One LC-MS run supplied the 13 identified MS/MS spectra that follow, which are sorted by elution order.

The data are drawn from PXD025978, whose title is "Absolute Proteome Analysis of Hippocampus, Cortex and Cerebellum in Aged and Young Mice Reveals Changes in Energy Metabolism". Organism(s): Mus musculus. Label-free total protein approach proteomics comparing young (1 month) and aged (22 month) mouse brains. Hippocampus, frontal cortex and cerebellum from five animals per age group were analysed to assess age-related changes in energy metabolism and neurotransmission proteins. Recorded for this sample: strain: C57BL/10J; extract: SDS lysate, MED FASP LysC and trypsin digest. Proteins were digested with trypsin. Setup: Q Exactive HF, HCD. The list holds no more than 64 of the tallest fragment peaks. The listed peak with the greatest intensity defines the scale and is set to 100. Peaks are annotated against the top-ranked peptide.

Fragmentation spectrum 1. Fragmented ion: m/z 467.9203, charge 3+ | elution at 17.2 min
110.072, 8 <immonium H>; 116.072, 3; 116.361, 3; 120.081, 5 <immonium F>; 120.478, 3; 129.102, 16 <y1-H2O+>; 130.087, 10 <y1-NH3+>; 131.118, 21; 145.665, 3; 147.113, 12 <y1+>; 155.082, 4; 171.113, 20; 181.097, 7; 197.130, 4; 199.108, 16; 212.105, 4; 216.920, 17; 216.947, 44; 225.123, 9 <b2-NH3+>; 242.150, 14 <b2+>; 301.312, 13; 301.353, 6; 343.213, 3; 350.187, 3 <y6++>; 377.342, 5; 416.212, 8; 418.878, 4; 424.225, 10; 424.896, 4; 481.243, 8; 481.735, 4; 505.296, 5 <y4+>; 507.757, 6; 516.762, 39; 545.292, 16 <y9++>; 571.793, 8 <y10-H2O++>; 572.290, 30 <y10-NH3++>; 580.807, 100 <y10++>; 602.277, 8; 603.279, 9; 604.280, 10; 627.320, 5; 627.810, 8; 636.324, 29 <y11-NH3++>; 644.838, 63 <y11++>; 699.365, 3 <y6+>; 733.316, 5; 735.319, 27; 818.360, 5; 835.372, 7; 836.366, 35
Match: IQASFRGHMARK
Certainty: high

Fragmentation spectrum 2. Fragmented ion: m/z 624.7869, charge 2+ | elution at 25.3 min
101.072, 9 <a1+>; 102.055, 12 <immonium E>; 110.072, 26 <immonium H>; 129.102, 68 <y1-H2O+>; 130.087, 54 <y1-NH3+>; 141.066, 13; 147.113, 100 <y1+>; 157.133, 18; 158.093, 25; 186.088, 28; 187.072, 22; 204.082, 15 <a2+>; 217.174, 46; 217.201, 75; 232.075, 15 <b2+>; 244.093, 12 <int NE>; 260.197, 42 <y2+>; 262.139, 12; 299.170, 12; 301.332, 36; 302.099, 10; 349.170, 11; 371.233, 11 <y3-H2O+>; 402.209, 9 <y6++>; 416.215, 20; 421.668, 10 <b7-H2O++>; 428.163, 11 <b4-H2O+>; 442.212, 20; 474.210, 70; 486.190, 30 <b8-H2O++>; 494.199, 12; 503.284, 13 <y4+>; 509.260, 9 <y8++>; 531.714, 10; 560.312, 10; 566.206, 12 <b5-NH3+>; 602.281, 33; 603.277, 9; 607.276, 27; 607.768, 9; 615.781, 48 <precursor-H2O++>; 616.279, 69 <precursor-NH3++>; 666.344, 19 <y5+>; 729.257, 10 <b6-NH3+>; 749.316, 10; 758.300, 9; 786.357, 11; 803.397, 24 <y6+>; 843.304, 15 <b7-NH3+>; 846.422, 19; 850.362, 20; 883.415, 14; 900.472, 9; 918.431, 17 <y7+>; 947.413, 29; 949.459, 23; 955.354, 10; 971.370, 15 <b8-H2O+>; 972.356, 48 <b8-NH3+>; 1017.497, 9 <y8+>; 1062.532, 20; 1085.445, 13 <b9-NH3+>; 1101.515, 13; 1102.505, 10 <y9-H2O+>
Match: QCVDHYNEIK
Certainty: high
Likely co-fragmented peptide: ADDPTM[Oxidation]GEGPDK (2+), giving b2+ 187.072, y2+ 262.139, b3+ 302.099, y4+ 416.215, y6+ 602.281, y7+ 749.316, y8+ 850.362, y9+ 947.413

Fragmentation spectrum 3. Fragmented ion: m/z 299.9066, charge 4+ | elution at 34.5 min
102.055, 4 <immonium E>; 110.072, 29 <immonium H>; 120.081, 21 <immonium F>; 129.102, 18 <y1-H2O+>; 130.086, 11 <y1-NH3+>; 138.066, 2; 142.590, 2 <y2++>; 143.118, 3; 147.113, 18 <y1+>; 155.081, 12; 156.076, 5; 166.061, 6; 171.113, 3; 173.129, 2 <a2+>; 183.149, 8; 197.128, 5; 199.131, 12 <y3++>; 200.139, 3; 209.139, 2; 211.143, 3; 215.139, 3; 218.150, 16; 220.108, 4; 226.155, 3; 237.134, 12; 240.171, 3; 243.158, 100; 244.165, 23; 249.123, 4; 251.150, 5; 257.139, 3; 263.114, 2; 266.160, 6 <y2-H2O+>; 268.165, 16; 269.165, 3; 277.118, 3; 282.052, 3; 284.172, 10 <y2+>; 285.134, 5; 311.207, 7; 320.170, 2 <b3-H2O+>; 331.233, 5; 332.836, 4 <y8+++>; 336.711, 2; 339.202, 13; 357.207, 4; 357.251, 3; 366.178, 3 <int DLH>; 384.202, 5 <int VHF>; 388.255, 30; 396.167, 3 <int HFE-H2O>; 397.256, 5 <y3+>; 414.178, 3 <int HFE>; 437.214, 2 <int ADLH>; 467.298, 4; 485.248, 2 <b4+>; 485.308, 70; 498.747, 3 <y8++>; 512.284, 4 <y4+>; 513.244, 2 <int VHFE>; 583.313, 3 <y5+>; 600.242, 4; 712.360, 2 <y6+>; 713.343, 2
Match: TVHFEADLHK
Certainty: high

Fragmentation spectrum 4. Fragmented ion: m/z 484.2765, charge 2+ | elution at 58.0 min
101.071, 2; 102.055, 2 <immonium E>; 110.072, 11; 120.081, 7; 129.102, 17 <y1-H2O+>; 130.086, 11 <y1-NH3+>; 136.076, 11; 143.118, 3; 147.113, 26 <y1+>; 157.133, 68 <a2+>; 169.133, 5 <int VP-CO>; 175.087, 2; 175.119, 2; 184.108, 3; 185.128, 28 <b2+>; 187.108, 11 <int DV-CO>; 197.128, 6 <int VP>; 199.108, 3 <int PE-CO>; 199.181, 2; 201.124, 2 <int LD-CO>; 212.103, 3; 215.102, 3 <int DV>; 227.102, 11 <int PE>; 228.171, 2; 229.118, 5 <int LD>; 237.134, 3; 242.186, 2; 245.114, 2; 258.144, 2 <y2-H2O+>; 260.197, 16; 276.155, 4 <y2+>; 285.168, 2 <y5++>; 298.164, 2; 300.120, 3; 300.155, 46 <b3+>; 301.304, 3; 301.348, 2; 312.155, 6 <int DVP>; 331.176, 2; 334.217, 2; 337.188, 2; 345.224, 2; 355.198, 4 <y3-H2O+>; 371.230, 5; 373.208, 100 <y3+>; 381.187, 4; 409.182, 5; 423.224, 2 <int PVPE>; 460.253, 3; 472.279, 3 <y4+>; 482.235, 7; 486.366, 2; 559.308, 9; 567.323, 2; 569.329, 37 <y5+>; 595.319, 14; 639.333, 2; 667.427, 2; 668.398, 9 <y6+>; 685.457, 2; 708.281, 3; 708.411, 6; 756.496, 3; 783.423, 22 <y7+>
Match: ALDVPVPEK
Certainty: high

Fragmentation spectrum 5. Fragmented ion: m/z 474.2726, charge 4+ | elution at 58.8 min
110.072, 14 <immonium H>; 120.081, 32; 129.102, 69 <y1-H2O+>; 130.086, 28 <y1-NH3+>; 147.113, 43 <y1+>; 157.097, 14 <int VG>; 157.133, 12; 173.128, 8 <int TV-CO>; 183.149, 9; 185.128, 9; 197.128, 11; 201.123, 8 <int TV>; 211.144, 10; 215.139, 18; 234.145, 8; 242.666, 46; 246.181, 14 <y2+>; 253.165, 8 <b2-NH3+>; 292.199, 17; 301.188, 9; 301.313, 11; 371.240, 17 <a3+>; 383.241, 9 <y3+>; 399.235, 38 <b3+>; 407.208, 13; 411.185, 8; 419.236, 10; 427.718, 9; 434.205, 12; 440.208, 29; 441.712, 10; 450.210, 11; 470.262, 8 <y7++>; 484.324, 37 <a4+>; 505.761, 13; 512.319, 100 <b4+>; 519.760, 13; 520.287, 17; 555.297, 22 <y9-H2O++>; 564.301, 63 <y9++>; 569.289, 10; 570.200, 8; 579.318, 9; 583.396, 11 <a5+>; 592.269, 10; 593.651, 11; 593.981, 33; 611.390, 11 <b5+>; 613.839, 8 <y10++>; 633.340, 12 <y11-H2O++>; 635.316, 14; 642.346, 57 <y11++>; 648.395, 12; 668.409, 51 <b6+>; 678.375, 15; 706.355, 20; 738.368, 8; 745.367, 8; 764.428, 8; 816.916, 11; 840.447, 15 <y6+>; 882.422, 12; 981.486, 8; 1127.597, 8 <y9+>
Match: LREIVGVSTVWRDHVK
Certainty: high

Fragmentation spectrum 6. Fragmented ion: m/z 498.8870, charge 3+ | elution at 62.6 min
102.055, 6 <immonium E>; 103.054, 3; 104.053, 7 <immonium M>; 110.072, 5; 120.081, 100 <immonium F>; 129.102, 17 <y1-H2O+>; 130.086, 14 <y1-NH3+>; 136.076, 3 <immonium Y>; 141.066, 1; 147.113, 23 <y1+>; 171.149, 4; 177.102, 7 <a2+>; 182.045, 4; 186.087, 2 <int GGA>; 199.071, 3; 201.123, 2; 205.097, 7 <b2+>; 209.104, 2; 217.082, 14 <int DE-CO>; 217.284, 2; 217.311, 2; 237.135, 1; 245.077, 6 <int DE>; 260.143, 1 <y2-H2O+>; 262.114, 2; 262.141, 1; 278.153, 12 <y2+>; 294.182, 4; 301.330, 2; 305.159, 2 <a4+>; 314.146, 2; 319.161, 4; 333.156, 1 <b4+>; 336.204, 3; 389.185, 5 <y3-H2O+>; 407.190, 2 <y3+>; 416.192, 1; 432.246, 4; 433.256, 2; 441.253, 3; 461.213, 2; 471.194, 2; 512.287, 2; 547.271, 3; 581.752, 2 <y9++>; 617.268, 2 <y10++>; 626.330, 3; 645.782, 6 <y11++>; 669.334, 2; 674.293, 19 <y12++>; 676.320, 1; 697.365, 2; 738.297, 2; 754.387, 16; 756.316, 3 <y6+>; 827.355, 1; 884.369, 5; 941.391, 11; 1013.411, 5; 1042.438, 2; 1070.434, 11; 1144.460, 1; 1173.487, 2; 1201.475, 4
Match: FGGAFCRYADEMK
Certainty: high
Likely co-fragmented peptide: VVHAFDM[Oxidation]EDLGDK (3+), giving y2+ 262.141, y3+ 319.161, b3+ 336.204, y4+ 432.246, y5+ 547.271, b6+ 669.334

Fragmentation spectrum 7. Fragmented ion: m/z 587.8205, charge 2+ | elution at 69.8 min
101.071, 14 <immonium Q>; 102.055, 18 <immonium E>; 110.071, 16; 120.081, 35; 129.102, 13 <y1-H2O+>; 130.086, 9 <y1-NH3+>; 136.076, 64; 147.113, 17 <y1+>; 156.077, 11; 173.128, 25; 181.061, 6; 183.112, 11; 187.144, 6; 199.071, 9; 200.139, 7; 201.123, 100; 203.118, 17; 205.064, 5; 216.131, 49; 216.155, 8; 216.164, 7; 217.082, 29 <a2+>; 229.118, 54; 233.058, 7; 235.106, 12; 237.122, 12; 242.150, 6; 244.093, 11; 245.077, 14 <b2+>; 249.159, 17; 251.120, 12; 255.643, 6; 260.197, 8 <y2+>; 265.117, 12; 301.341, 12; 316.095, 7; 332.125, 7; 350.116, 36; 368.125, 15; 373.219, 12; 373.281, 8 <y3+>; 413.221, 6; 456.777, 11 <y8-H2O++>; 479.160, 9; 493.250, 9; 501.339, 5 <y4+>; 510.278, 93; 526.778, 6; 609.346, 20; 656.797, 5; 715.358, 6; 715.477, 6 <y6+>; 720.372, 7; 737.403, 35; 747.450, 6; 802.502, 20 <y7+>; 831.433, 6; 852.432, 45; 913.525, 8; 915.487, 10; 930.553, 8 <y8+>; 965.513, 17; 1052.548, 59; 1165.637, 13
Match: DEQSTLQLLK
Certainty: fairly high

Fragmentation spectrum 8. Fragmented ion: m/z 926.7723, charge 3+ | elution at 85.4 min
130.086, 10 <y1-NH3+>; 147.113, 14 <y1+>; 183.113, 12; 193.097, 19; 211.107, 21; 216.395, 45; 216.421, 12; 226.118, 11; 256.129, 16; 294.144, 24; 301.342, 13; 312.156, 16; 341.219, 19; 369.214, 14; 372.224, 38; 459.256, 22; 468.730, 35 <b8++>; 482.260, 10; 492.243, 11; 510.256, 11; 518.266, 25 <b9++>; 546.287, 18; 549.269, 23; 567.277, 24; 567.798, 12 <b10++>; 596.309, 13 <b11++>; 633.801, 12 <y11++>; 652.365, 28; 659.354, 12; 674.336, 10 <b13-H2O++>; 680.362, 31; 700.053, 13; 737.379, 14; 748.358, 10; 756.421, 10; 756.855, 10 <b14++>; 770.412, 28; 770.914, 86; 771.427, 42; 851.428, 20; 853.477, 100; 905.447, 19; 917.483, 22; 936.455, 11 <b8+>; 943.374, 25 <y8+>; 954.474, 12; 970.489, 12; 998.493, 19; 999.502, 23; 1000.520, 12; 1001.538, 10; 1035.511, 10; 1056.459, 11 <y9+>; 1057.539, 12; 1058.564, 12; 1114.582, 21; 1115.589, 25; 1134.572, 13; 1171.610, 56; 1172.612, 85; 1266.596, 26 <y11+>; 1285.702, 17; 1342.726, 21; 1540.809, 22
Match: DGRDHIIEVVGSSM[Oxidation]PLIGDHQDEDK
Certainty: fairly high

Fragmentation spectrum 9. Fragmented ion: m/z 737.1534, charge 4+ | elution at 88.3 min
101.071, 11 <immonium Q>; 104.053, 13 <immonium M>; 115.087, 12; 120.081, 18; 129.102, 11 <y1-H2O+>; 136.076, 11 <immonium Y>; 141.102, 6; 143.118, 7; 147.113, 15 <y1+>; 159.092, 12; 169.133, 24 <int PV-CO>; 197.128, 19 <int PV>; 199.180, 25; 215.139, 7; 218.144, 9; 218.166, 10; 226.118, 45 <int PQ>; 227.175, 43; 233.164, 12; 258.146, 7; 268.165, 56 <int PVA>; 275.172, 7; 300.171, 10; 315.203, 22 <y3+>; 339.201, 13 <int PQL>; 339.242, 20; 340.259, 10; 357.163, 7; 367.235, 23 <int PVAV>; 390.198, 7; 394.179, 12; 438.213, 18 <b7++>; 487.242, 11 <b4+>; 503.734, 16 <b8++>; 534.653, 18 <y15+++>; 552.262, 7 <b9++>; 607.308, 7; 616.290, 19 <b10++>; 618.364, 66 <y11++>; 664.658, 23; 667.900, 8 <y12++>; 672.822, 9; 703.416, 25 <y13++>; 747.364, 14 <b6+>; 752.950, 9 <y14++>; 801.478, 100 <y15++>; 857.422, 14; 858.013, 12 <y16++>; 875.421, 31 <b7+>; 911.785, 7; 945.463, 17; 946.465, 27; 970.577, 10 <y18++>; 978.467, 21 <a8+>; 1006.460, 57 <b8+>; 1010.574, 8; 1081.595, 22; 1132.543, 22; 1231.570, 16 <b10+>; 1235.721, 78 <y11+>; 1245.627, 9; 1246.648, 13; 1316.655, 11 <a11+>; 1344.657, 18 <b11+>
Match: MAQRPYQMPQLPVAVPQQGLRLQPAK
Certainty: high

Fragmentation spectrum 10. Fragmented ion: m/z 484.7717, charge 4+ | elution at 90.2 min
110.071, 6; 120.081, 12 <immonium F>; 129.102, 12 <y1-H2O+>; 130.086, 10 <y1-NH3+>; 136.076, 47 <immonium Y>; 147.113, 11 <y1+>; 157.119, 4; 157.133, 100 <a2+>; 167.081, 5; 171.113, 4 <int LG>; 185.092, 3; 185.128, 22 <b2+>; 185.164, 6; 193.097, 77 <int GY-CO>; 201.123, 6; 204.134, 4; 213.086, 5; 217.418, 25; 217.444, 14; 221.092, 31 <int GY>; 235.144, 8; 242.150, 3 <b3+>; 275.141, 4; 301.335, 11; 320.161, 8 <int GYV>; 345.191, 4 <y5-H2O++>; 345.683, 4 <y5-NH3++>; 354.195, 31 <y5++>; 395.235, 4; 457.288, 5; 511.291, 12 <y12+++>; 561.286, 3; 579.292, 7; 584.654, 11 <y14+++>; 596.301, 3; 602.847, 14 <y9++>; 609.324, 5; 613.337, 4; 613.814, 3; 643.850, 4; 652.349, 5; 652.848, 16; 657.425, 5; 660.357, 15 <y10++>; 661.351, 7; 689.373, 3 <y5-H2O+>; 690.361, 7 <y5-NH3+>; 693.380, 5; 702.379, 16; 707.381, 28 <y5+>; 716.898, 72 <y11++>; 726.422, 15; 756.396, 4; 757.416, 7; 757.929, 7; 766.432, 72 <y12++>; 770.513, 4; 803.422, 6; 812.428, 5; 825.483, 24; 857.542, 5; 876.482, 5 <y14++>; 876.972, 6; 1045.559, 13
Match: ALGYVLDRIIDQRFEK
Certainty: high

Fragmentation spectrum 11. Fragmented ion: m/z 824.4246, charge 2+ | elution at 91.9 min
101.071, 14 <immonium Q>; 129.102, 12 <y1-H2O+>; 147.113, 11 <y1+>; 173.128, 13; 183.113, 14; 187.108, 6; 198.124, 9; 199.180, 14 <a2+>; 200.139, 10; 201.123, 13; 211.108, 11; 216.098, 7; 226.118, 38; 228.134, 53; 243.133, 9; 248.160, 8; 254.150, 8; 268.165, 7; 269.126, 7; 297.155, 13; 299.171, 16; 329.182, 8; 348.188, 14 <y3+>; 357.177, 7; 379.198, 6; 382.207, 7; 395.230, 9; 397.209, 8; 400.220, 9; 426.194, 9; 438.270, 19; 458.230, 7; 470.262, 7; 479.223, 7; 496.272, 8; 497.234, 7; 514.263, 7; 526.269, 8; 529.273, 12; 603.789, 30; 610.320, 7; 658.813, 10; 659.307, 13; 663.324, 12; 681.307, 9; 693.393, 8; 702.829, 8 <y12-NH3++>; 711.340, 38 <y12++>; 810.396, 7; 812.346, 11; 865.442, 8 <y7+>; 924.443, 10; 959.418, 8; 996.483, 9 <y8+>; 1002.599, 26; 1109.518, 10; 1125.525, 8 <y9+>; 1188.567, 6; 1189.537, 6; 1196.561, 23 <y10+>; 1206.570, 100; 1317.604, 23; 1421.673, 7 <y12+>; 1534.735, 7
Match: LLPQAEMFEQLSNK
Certainty: high

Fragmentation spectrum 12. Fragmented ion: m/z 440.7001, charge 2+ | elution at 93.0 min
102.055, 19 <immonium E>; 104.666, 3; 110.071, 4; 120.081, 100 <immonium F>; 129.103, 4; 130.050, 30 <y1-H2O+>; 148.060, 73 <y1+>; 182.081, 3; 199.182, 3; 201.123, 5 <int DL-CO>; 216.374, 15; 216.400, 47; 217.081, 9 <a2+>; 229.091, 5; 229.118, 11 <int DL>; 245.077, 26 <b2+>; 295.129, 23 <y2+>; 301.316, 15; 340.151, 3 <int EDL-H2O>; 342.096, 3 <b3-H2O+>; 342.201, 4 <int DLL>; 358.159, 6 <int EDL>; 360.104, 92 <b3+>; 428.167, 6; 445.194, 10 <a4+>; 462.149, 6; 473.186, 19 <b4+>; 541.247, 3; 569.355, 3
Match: DEDLLFE
Certainty: high

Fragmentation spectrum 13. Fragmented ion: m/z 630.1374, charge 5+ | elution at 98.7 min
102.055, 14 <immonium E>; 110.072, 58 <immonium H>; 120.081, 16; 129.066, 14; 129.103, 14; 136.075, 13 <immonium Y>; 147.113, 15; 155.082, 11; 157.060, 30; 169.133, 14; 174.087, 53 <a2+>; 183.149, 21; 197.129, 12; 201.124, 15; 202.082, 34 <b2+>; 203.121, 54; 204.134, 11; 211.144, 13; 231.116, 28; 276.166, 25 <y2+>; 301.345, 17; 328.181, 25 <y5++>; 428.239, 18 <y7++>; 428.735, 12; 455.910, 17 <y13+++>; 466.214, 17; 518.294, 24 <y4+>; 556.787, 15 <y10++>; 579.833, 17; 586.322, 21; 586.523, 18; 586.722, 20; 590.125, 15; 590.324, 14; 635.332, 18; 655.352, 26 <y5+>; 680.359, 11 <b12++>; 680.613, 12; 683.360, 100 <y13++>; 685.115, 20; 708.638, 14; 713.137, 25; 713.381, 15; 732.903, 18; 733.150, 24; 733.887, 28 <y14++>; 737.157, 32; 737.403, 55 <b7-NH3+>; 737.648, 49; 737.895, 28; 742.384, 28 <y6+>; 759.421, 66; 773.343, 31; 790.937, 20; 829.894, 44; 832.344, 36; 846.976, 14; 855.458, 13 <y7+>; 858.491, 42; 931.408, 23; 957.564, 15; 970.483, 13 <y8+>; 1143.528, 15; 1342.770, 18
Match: NSPLVSRLTLYDIAHTPGVAADLSHIETR
Certainty: fairly high